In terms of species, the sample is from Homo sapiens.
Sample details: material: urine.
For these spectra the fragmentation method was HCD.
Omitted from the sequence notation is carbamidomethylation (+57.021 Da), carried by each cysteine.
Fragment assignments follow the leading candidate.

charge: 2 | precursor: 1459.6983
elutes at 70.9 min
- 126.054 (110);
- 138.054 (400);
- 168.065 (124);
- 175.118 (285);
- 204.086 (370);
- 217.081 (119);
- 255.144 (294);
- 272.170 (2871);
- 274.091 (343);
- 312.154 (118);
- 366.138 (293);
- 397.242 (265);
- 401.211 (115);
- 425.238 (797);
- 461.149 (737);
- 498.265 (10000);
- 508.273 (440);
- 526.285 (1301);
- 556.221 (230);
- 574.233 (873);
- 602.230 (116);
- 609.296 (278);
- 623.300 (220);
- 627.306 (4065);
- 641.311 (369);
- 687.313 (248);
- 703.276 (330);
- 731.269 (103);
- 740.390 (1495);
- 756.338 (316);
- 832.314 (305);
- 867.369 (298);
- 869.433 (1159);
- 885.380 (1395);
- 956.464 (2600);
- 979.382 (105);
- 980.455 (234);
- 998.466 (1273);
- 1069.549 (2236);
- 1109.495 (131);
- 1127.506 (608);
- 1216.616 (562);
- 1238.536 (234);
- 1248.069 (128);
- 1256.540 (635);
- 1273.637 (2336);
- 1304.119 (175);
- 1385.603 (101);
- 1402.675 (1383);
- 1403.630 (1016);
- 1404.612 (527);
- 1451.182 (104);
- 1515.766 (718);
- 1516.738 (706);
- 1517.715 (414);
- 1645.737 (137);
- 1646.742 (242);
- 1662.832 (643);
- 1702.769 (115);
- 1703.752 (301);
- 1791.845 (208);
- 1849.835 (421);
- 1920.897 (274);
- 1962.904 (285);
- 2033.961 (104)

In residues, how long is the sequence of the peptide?
Its length is 25 residues.

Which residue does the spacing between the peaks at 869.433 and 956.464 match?
The interval measures 87.031 and matches serine (S), residue mass 87.032.

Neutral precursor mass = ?
By the relation M = (m/z − 1.00728) × 2, M is 2917.382 Da.

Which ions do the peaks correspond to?
m/z 175.118: y(1) +R
m/z 272.170: y(2) +P
m/z 401.211: y(3) +E
m/z 498.265: y(4) +P
m/z 627.306: y(5) +E
m/z 740.390: y(6) +L
m/z 869.433: y(7) +E
m/z 956.464: y(8) +S
m/z 1069.549: y(9) +L
m/z 1216.616: y(10) +F
m/z 1273.637: y(11) +G
m/z 1402.675: y(12) +E
m/z 1515.766: y(13) +L
m/z 1662.832: y(14) +F
m/z 1304.119: y(22)^2
m/z 312.154: b(3) +[Gln->pyro-Glu]-QTV
m/z 425.238: b(4) +L
m/z 526.285: b(5) +T
m/z 641.311: b(6) +D
m/z 756.338: b(7) +D
m/z 885.380: b(8) +E
m/z 998.466: b(9) +I
m/z 1127.506: b(10) +E
m/z 1256.540: b(11) +E
m/z 1645.737: b(14) +FLE
m/z 1702.769: b(15) +G
m/z 1849.835: b(16) +F
m/z 1962.904: b(17) +L
m/z 255.144: y(2)-17
m/z 609.296: y(5)-18
m/z 508.273: b(5)-18
m/z 623.300: b(6)-18
m/z 867.369: b(8)-18
m/z 980.455: b(9)-18
m/z 1109.495: b(10)-18
m/z 1238.536: b(11)-18
m/z 1385.603: b(12)-18
m/z 397.242: a(4)
m/z 1451.182: prec-17^2
m/z 217.081: internal-TD
m/z 461.149: internal-TDDE
m/z 1646.742: b(14) 13C

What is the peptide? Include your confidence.
[Gln->pyro-Glu]-QTVLTDDEIEEFLEGFLSELEPEPR 0.99